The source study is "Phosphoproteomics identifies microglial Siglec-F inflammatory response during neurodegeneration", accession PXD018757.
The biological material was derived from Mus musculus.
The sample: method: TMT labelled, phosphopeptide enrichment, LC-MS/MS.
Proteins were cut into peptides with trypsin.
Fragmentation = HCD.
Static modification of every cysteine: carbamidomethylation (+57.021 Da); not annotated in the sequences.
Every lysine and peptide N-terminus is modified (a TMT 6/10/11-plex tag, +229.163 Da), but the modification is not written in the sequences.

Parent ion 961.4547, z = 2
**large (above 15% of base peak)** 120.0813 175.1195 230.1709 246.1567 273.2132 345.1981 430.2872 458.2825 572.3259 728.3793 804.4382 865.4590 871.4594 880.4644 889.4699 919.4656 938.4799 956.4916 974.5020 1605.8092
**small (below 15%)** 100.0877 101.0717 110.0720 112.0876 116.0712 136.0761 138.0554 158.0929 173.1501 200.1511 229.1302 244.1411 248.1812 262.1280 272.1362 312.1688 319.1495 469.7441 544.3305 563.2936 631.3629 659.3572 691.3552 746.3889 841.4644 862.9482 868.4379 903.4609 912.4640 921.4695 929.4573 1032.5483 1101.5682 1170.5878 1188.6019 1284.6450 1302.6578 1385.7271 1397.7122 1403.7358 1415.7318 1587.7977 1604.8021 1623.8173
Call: DLNSSIDLQS[Phospho]FM[Oxidation]AR 50% / DLNSS[Phospho]IDLQSFM[Oxidation]AR 45%
Too few site-determining ions to place the modification firmly.
From protein: Ras/Rap GTPase-activating protein SynGAP (Syngap1, F6SEU4) | Organism: Mus musculus
Fragment assignments for the first candidate: y1 175.1195, y2 246.1567, b1 345.1981, b2 458.2825, b3 572.3259, b4 659.3572, b5 746.3889, b7 974.5020, y1-NH3 158.0929, y2-NH3 229.1302, b5-H2O 728.3793, b6-H2O 841.4644, b7-H2O 956.4916, a2 430.2872, a3 544.3305, a4 631.3629, prec-H3PO4 2+ 912.4640, prec-CH4SO 2+ 929.4573, imm(Q) 101.0717, imm(R-NH3) 112.0876, imm(F) 120.0813, intact tag 230.1709